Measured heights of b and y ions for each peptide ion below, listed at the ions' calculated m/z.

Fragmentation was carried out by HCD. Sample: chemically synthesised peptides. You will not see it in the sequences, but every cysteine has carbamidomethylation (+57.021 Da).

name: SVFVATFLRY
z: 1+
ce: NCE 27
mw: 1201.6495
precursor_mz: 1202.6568
mzs: [334.176, 338.182, 433.245, 504.282, 598.335, 605.329, 699.382, 752.398, 770.420, 865.482, 1016.556, 1021.583]
intensities: [33, 9, 22, 17, 11, 22, 11, 13, 13, 8, 13, 100]
label: ["b_3", "y_2", "b_4", "b_5", "y_4", "b_6", "y_5", "b_7", "y_6", "b_8", "y_8", "b_9"]

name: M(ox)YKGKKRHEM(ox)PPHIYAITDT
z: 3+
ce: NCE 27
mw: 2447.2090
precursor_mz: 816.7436
mzs: [120.066, 235.092, 336.140, 449.224, 661.329, 826.911, 883.453, 933.468, 964.985, 1000.503, 1057.045]
intensities: [20, 23, 30, 11, 20, 100, 41, 23, 27, 41, 27]
label: ["y_1", "y_2", "y_3", "y_4", "b_10^2", "b_13^2", "b_14^2", "y_8", "b_15^2", "b_16^2", "b_17^2"]

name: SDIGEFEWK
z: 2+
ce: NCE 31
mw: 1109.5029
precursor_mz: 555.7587
mzs: [147.113, 203.066, 333.192, 454.729, 462.235, 609.303, 738.346, 795.367, 908.451, 1023.478]
intensities: [6, 25, 34, 3, 7, 20, 10, 100, 28, 3]
label: ["y_1", "b_2", "y_2", "y_7^2", "y_3", "y_4", "y_5", "y_6", "y_7", "y_8"]

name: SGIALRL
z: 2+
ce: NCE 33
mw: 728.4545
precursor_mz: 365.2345
mzs: [132.102, 145.061, 258.145, 288.203, 401.287, 472.324, 585.408, 642.430]
intensities: [2, 7, 4, 9, 17, 100, 16, 13]
label: ["y_1", "b_2", "b_3", "y_2", "y_3", "y_4", "y_5", "y_6"]

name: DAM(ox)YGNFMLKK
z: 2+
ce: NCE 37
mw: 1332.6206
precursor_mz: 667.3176
mzs: [147.113, 187.071, 275.208, 334.107, 388.292, 500.768, 519.332, 574.286, 609.804, 666.401, 780.444, 815.303, 837.465, 1000.528, 1147.564]
intensities: [46, 100, 59, 71, 33, 5, 19, 7, 3, 14, 11, 4, 64, 48, 5]
label: ["y_1", "b_2", "y_2", "b_3", "y_3", "y_8^2", "y_4", "y_9^2", "y_10^2", "y_5", "y_6", "b_7", "y_7", "y_8", "y_9"]

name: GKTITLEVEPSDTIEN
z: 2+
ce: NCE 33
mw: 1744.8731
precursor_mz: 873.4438
mzs: [133.061, 186.124, 262.103, 287.171, 375.187, 400.255, 501.303, 614.387, 686.354, 743.430, 775.347, 842.498, 904.389, 971.541, 1068.594, 1155.626, 1270.652, 1371.700, 1484.784]
intensities: [21, 14, 30, 16, 5, 30, 20, 40, 18, 43, 49, 57, 6, 100, 5, 8, 12, 30, 11]
label: ["y_1", "b_2", "y_2", "b_3", "y_3", "b_4", "b_5", "b_6", "b_13^2", "b_7", "y_7", "b_8", "y_8", "b_9", "b_10", "b_11", "b_12", "b_13", "b_14"]

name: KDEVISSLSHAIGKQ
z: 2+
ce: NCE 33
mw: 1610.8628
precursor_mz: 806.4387
mzs: [147.076, 244.129, 275.171, 332.193, 373.172, 445.277, 472.240, 516.314, 548.785, 570.822, 584.304, 585.324, 620.356, 640.846, 653.373, 669.357, 672.356, 733.404, 740.405, 742.391, 759.388, 853.489, 872.472, 940.521, 959.504, 1027.553, 1096.563, 1140.637, 1167.600, 1239.706, 1280.684, 1337.706, 1368.748]
intensities: [100, 59, 36, 86, 33, 29, 53, 24, 43, 9, 78, 40, 5, 21, 31, 14, 9, 43, 31, 17, 5, 16, 14, 24, 16, 79, 17, 50, 28, 10, 22, 9, 9]
label: ["y_1", "b_2", "y_2", "y_3", "b_3", "y_4", "b_4", "y_5", "b_10^2", "y_11^2", "b_11^2", "b_5", "y_12^2", "b_12^2", "y_6", "b_13^2", "b_6", "b_14^2", "y_7", "y_14^2", "b_7", "y_8", "b_8", "y_9", "b_9", "y_10", "b_10", "y_11", "b_11", "y_12", "b_12", "b_13", "y_13"]

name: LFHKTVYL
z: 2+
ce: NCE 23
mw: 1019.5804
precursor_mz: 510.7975
mzs: [132.102, 261.160, 295.165, 363.719, 380.721, 398.219, 445.250, 454.255, 526.314, 623.376, 627.361, 726.430, 760.435, 889.493, 907.504]
intensities: [18, 20, 34, 2, 100, 13, 79, 41, 4, 18, 5, 20, 65, 17, 13]
label: ["y_1", "b_2", "y_2", "b_6^2", "y_6^2", "b_3", "b_7^2", "y_7^2", "b_4", "y_5", "b_5", "b_6", "y_6", "b_7", "y_7"]

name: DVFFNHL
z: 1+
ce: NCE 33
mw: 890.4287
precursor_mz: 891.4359
mzs: [215.103, 269.161, 362.171, 383.204, 509.239, 530.272, 623.282, 677.341, 760.341, 776.409]
intensities: [34, 100, 53, 38, 10, 16, 4, 15, 16, 4]
label: ["b_2", "y_2", "b_3", "y_3", "b_4", "y_4", "b_5", "y_5", "b_6", "y_6"]

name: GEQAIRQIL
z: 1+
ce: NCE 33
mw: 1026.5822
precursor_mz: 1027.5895
mzs: [132.102, 187.071, 315.130, 373.245, 386.167, 499.251, 529.346, 642.430, 655.352, 713.467, 783.411, 841.525, 896.495]
intensities: [4, 11, 51, 6, 100, 31, 20, 8, 75, 10, 31, 80, 35]
label: ["y_1", "b_2", "b_3", "y_3", "b_4", "b_5", "y_4", "y_5", "b_6", "y_6", "b_7", "y_7", "b_8"]